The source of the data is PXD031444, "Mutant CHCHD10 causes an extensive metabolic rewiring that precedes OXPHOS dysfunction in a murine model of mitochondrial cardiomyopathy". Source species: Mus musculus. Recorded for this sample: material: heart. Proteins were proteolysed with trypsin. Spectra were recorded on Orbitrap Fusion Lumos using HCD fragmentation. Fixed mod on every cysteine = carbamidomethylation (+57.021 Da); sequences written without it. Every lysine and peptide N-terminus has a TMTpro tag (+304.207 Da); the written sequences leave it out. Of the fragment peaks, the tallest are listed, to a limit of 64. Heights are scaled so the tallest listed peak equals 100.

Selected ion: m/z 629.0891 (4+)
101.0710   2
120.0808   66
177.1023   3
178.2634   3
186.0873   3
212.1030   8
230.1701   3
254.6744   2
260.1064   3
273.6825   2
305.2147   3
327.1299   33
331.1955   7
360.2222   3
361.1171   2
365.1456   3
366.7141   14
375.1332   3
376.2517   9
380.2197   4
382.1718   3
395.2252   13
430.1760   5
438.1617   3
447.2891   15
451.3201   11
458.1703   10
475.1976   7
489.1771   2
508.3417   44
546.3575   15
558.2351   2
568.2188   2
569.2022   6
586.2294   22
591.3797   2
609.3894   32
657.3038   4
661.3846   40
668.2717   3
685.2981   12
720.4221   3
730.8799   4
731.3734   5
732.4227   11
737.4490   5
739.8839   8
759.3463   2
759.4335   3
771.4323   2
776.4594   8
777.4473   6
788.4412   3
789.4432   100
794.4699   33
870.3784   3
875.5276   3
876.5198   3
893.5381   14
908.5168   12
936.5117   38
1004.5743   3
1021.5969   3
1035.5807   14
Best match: AAVDAGFVPNDMQVGQTGK, probability 99%
Modified residues: only the fixed ones
Molecular formula: C97[13C]14H179N25[15N]4O34S
Theoretical neutral mass: 2512.3241 Da
Precursor error: +1.3 ppm
Share of listed intensity explained: 87%
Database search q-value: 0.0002
Protein's organism: Mus musculus
Observed mass: 2512.327 Da
Residues the ladder does not order: P9-M12
Fragment annotation:
101.0710   2 = imm(Q)
120.0808   66 = imm(F)
177.1023   3 = ?
178.2634   3 = ?
186.0873   3 = internal GQ
212.1030   8 = internal PN
230.1701   3 = ?
254.6744   2 = y2^2+
260.1064   3 = internal MQ
273.6825   2 = ?
305.2147   3 = tag ion
327.1299   33 = internal PND
331.1955   7 = ?
360.2222   3 = y4-18^2+
361.1171   2 = internal NDM
365.1456   3 = ?
366.7141   14 = ?
375.1332   3 = internal DMQ
376.2517   9 = b1
380.2197   4 = ?
382.1718   3 = ?
395.2252   13 = ?
430.1760   5 = ?
438.1617   3 = ?
447.2891   15 = b2
451.3201   11 = y1
458.1703   10 = internal PNDM
475.1976   7 = ?
489.1771   2 = internal NDMQ
508.3417   44 = y2
546.3575   15 = b3
558.2351   2 = ?
568.2188   2 = ?
569.2022   6 = ?
586.2294   22 = internal PNDMQ
591.3797   2 = y3-18
609.3894   32 = y3
657.3038   4 = ?
661.3846   40 = b4
668.2717   3 = ?
685.2981   12 = internal PNDMQV
720.4221   3 = y4-17
730.8799   4 = y11-18^2+
731.3734   5 = y11-17^2+
732.4227   11 = b5
737.4490   5 = y4
739.8839   8 = y11^2+
759.3463   2 = ?
759.4335   3 = ?
771.4323   2 = b6-18
776.4594   8 = y5-18
777.4473   6 = y5-17
788.4412   3 = ?
789.4432   100 = b6
794.4699   33 = y5
870.3784   3 = ?
875.5276   3 = y6-18
876.5198   3 = y6-17
893.5381   14 = y6
908.5168   12 = a7
936.5117   38 = b7
1004.5743   3 = y7-17
1021.5969   3 = y7
1035.5807   14 = b8